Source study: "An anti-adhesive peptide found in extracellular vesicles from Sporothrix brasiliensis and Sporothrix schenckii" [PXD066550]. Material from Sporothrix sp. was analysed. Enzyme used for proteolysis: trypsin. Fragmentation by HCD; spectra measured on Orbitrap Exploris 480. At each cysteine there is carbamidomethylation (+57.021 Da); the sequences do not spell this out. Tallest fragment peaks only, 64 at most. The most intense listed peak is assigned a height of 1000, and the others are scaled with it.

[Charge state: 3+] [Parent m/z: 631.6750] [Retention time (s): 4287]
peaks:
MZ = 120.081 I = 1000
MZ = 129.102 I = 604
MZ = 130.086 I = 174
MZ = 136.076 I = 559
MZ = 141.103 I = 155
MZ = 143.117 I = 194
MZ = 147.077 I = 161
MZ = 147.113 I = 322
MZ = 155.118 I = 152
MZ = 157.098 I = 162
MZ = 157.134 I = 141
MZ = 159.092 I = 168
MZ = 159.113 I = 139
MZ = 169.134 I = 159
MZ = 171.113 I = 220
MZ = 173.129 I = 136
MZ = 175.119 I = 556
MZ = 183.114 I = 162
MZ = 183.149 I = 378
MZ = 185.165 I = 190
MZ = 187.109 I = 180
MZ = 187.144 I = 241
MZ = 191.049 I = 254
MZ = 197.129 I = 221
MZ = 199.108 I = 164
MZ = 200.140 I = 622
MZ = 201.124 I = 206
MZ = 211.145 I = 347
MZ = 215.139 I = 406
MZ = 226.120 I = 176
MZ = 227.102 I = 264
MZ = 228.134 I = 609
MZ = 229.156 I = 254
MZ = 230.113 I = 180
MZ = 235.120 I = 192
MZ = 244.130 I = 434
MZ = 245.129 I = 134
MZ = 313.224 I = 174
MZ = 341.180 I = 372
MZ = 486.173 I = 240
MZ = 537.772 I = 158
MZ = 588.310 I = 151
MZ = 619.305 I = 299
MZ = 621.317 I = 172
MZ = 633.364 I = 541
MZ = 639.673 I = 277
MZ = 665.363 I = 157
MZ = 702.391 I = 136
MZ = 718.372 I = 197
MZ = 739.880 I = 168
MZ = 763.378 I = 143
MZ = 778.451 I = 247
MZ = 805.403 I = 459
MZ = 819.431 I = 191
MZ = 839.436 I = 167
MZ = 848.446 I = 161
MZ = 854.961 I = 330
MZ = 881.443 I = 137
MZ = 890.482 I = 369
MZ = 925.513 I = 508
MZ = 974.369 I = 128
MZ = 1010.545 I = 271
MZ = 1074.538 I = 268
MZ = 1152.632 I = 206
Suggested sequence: LTLSPIATEQHVDEAIR
Certainty: 0.90
Calculated monoisotopic mass: 1892.0003 Da
Error: +1.5 ppm
Bonds covered: 6 of 16
Residues whose order the peaks leave open: L3-S4, P5-Q10, V12-I16
Peak labels:
y1	175.119
a2	187.144
b2-H2O	197.129
b2	215.139
y6	702.391
y13²⁺	739.880
y7	839.436
y16-H2O²⁺	881.443
y16²⁺	890.482
Apparently also in the isolation window: HSM(ox)NPFDELSVEESVR (3+, m/z 631.29): b4 486.173, y5 619.305, y6 718.372, y7 805.403, b8 974.369